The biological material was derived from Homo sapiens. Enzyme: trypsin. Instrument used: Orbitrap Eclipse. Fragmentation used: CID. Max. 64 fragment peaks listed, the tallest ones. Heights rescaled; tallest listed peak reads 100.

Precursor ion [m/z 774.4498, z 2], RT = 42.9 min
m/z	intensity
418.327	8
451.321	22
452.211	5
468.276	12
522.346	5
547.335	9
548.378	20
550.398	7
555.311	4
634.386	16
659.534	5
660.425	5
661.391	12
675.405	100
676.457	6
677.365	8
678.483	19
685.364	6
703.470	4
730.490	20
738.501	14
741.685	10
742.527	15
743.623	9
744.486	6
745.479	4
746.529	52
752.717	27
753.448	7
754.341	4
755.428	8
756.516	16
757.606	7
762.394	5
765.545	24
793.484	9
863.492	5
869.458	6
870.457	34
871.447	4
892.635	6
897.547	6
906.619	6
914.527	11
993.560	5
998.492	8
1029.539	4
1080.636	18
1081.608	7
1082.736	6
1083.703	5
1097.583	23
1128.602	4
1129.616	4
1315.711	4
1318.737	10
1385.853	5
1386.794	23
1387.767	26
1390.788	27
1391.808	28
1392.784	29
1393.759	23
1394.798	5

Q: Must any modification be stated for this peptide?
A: Yes. Present: a TMTpro tag on the N-terminus and a TMTpro tag on K8.

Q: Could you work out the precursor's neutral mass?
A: It is 1546.885 Da, since (m/z − 1.00728) × 2 gives that value.

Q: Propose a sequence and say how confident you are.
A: [+304.2071]-YSTVDQVK[+304.2071], very strong, 99%

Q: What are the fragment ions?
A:
| m/z | ion |
|---|---|
| 451.321 | y1+ +K[+304.2071] |
| 550.398 | y2+ +V |
| 793.484 | y4+ +DQ |
| 993.560 | y6+ +TV |
| 1080.636 | y7+ +S |
| 468.276 | b1+ +[+304.2071]-Y |
| 555.311 | b2+ +S |
| 755.428 | b4+ +TV |
| 870.457 | b5+ +D |
| 998.492 | b6+ +Q |
| 1097.583 | b7+ +V |
| 871.447 | b5+ iso1 |

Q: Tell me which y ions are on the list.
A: y1, y2, y4, y6 and y7.

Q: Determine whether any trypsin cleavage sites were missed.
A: It has none.